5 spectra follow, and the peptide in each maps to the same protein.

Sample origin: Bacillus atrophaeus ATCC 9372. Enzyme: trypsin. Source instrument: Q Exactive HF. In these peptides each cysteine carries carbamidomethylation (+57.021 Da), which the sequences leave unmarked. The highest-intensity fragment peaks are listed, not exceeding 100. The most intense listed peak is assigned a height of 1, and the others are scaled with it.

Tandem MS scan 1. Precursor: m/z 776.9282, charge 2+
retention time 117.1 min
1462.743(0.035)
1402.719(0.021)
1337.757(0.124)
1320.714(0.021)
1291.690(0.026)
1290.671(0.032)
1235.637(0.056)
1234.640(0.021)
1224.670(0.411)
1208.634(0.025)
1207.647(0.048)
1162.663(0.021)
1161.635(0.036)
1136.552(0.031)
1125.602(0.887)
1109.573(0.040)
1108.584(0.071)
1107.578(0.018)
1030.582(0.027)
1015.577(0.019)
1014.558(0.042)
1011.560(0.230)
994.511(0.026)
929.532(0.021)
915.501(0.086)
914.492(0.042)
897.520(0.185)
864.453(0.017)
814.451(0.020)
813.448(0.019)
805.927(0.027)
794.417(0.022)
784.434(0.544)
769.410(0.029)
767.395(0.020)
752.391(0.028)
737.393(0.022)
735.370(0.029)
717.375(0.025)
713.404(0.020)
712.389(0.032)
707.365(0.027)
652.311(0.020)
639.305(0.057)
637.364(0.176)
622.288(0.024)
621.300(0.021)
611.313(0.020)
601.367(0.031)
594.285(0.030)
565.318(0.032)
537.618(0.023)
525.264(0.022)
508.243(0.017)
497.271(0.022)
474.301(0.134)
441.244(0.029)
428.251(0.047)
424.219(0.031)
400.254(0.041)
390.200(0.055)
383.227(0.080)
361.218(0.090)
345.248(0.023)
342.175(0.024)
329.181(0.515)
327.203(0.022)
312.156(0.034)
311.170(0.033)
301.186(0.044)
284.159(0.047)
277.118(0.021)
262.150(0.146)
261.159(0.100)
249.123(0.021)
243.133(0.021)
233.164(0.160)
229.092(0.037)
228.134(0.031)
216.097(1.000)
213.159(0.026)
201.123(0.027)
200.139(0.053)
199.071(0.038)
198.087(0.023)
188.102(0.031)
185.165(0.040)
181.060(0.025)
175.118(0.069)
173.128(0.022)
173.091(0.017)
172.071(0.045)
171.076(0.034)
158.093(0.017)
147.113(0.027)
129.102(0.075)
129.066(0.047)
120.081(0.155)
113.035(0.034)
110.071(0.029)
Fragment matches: 120.081 imm(F), 158.093 y1-NH3, 175.118 y1, 185.165 int LV-CO, 188.102 a2, 198.087 b2-H2O, 199.071 b2-NH3, 200.139 int NL-CO, 213.159 int LV, 216.097 b2, 228.134 int NL, 229.092 int NN, 233.164 int IF-CO, 261.159 int IF, 262.150 y2, 301.186 a3, 311.170 b3-H2O, 312.156 b3-NH3, 327.203 int NLV, 329.181 b3, 342.175 int NNI, 361.218 y3, 400.254 a4, 424.219 int IFY, 428.251 b4, 441.244 int NLVN, 474.301 y4, 525.264 b5-NH3, 637.364 y5, 639.305 b6-NH3, 752.391 b7-NH3, 784.434 y6, 897.520 y7, 1011.560 y8, 1108.584 y9-NH3, 1125.602 y9, 1207.647 y10-NH3, 1224.670 y10, 1291.690 b11, 1337.757 y11
Best hit: TNLVNNIFYLVSR
Estimated probability: 0.99
Other contenders: none close

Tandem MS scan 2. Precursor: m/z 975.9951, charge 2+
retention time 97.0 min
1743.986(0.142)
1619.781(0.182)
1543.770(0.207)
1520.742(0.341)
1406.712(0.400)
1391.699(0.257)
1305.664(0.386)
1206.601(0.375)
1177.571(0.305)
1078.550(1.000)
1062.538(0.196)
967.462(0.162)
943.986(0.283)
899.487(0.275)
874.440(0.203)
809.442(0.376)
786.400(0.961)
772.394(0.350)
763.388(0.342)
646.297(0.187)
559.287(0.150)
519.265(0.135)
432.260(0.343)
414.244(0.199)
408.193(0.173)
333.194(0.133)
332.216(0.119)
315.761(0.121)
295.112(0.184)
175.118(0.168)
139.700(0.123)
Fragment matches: 175.118 y1, 295.112 b2, 408.193 b3, 646.297 b5, 763.388 y14-H2O^2, 772.394 y14^2, 809.442 y7, 943.986 precursor-CH4SO^2, 967.462 precursor-NH3^2, 1078.550 y10, 1206.601 y11, 1305.664 y12, 1406.712 y13, 1543.770 y14
Best hit: M[Oxidation]FIHTVQPGDSLFSISR
Estimated probability: 0.99
Other contenders: none close

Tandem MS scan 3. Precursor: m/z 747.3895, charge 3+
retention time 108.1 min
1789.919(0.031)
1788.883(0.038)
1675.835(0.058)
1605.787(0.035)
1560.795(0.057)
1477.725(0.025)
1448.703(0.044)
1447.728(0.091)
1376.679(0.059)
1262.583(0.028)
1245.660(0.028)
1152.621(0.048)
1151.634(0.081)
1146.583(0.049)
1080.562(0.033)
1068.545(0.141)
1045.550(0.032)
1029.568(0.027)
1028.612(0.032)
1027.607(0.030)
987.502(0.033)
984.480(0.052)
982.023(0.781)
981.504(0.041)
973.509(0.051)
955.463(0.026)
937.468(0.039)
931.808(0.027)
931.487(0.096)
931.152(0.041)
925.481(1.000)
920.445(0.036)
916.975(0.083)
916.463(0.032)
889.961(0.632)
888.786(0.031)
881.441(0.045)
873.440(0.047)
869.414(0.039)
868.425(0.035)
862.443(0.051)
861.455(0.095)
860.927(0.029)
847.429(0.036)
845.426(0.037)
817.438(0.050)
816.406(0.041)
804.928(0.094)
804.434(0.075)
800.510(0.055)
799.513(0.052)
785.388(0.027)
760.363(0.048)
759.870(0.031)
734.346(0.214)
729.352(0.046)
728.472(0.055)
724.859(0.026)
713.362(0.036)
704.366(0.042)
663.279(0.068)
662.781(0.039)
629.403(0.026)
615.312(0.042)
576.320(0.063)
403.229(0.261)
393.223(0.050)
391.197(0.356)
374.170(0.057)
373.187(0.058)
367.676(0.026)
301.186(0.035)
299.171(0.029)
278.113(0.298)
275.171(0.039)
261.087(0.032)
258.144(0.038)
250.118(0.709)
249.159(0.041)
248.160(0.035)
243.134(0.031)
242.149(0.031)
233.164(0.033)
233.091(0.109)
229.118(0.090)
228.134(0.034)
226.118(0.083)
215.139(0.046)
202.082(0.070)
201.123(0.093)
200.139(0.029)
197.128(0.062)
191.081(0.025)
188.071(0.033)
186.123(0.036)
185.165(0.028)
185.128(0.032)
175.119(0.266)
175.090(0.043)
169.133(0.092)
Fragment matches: 175.119 y1, 185.128 int LA, 200.139 int NL-CO, 201.123 int LS, 228.134 int NL, 229.118 int DL, 242.149 int LAG, 250.118 a2, 261.087 b2-NH3, 278.113 b2, 373.187 b3-H2O, 374.170 b3-NH3, 391.197 b3, 403.229 y3, 615.312 y5, 704.366 y11^2, 729.352 y6, 804.434 y13^2, 861.455 y14^2, 868.425 y7-NH3, 881.441 y15-NH3^2, 889.961 y15^2, 916.975 y16-NH3^2, 925.481 y16^2, 973.509 y17-NH3^2, 981.504 y8-NH3, 982.023 y17^2
Best hit: NYLAGNLSFYVIRNPDLDR
Estimated probability: 0.99
Other contenders: none close

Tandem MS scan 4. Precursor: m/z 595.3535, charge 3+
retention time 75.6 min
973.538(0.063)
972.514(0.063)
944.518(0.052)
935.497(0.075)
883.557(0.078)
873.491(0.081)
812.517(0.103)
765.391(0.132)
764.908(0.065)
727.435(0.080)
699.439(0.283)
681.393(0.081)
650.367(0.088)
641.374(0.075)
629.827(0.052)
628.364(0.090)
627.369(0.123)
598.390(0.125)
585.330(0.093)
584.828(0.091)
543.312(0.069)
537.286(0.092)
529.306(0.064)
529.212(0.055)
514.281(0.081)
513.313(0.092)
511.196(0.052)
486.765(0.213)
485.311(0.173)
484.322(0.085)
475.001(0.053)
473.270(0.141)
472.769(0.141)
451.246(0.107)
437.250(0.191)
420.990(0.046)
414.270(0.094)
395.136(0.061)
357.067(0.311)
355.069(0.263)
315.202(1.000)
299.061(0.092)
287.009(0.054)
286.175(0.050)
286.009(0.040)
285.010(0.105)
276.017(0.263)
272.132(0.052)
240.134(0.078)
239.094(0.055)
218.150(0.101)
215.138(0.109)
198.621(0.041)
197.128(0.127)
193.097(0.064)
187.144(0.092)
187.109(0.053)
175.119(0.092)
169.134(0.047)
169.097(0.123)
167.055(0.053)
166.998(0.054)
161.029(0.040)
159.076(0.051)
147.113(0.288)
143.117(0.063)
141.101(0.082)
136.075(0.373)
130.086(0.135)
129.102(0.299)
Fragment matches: 129.102 y1-H2O, 130.086 y1-NH3, 136.075 imm(Y), 141.101 int PA-CO, 147.113 y1, 169.097 int PA, 169.134 int VP-CO, 187.144 int LT-CO, 197.128 int VP, 215.138 int LT, 218.150 y2, 272.132 b2, 286.175 int ALT, 315.202 y3, 414.270 y4, 451.246 b8^2, 485.311 y5, 486.765 b9^2, 513.313 b4, 543.312 b10^2, 584.828 b11-H2O^2, 585.330 b11-H2O^2+i, 598.390 y6, 627.369 y13-H2O^2, 641.374 b12-H2O^2, 650.367 b12^2, 681.393 b6, 699.439 y7, 812.517 y8, 883.557 y9, 972.514 b9
Best hit: DRLKPAGYALTIAVPAK
Estimated probability: 0.99
Other contenders: none close

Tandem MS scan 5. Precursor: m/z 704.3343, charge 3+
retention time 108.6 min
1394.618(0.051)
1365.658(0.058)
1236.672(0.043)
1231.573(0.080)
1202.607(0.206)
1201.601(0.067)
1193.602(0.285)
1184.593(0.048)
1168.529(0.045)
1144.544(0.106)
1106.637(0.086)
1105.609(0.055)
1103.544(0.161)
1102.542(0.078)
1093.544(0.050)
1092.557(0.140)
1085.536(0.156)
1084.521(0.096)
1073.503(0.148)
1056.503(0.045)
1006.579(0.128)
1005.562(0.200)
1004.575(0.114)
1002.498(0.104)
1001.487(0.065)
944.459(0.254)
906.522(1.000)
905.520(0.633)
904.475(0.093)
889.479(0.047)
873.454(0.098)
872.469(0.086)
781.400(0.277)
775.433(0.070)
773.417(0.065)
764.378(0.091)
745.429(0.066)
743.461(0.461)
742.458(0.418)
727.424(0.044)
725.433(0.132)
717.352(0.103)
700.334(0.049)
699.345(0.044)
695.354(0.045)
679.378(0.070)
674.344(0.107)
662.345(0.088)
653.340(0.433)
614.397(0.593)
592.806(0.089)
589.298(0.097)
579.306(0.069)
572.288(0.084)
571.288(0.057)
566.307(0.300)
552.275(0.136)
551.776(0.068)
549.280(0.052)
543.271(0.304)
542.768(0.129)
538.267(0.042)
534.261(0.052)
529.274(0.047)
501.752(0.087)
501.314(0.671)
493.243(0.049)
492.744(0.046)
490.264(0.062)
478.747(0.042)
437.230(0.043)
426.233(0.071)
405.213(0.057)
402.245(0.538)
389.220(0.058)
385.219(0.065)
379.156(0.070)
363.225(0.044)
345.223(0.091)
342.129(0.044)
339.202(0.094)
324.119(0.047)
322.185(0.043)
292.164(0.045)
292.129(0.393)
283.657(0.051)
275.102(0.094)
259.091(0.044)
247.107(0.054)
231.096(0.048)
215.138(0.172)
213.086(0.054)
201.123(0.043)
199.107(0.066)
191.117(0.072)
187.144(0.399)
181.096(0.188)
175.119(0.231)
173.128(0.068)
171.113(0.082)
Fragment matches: 175.119 y1, 275.102 b2-NH3, 283.657 y4^2, 292.129 b2, 322.185 y2, 339.202 int PIQ, 379.156 b3, 405.213 int IQY, 426.233 int QSPI, 549.280 y4-NH3, 566.307 y4, 571.288 b5-H2O, 589.298 b5, 653.340 y5, 699.345 b6-H2O, 700.334 b6-NH3, 717.352 b6, 764.378 y6-NH3, 781.400 y6, 944.459 y7, 1073.503 y8, 1144.544 y9, 1231.573 y10, 1394.618 y11
Best hit: YQSPIQYSAEYQSPFFR
Estimated probability: 0.99
Other contenders: none close

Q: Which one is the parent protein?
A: Spore cortex lytic enzyme (BATR1942_00375, A0ABN3Z4V8).

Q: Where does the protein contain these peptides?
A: MFIHTVQPGDSLFSISR (1-17), NYLAGNLSFYVIRNPDLDR (98-116), TNLVNNIFYLVSR (190-202), DRLKPAGYALTIAVPAK (232-248), YQSPIQYSAEYQSPFFR (346-362).

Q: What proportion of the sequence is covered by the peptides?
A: The protein has 421 residues and they cover 83 of them (20%).